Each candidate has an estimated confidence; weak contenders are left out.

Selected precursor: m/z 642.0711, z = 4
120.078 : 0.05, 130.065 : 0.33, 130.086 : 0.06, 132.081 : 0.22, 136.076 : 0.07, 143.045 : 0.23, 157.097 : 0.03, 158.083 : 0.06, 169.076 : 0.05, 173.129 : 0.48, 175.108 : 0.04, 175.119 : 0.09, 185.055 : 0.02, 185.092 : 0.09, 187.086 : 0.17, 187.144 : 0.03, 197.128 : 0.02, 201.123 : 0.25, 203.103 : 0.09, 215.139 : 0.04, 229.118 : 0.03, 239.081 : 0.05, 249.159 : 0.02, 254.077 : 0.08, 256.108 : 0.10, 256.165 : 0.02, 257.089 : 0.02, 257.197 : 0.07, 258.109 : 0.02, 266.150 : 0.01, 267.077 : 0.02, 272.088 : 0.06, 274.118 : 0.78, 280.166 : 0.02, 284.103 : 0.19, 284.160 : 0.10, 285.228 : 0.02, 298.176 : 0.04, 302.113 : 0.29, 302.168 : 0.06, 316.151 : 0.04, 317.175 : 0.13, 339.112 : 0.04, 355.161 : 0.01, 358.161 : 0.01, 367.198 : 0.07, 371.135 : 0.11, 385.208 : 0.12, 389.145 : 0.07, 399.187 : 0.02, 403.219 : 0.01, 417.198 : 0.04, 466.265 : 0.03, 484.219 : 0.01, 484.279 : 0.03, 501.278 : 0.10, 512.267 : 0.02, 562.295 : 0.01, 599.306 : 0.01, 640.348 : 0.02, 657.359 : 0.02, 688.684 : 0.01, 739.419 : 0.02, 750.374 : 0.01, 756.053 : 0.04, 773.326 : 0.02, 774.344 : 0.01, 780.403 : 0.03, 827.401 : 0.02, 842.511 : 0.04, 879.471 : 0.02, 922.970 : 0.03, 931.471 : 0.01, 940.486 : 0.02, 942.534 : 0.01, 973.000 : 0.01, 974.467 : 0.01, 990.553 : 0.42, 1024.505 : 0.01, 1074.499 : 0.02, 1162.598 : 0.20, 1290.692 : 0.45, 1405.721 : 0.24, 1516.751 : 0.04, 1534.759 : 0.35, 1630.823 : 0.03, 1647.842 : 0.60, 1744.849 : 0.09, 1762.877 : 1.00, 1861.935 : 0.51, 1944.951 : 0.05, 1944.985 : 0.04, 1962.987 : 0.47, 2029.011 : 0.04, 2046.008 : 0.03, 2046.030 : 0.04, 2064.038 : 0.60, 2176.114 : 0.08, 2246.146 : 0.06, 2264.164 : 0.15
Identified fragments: y(1) (175.119); y(4) (501.278); y(8) (990.553); y(10) (1162.598); y(11) (1290.692); y(12) (1405.721); y(13) (1534.759); y(14) (1647.842); y(15) (1762.877); y(16) (1861.935); y(16)++ (931.471); y(17) (1962.987); y(18) (2064.038); y(18)+++ (688.684); y(20) (2264.164); b(2) (302.113); b(3) (389.145); y(5)-NH3 (640.348); y(6)-NH3 (739.419); y(13)-H2O (1516.751); y(14)-NH3 (1630.823); y(15)-H2O (1744.849); y(16)-NH3++ (922.970); y(17)-H2O (1944.985); y(17)-H2O++ (973.000); y(18)-H2O (2046.030); y(20)-H2O (2246.146); b(2)-H2O (284.103); b(3)-H2O (371.135); b(4)-H2O (484.219); a(2) (274.118); SL-CO internal (173.129); TT-CO internal (175.108); TT-H2O internal (185.092); LT-CO internal (187.144); LT-H2O internal (197.128); SL internal (201.123); TT internal (203.103); LT internal (215.139); DL internal (229.118); TVD internal (316.151); DLE internal (358.161); SLTT internal (403.219); TTVD internal (417.198); Y immonium (136.076)
Plausible peptides: {"DWSLTTVDLEN[+0.9840]KGDAYVRPTQR": 0.95}
Modifications: deamidation on N11; Elemental formula: C111H173N31O39; Error: +1.8 ppm; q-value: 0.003; Observed mass: 2564.255 Da; Residues the ladder does not order: D1-W2, G13-D14, A15-R18, P19-Q21

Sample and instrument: The sample was prepared from Candidatus Methylomirabilis lanthanidiphila. Experimental condition: material: enriched S-layer patches from bioreactor enrichment culture; medium: nitrite mineral medium with methane; extract: S-layer enrichment (SDS boiling, ultracentrifugation). Protein digestion was performed with trypsin. MS/MS acquired on Q Exactive.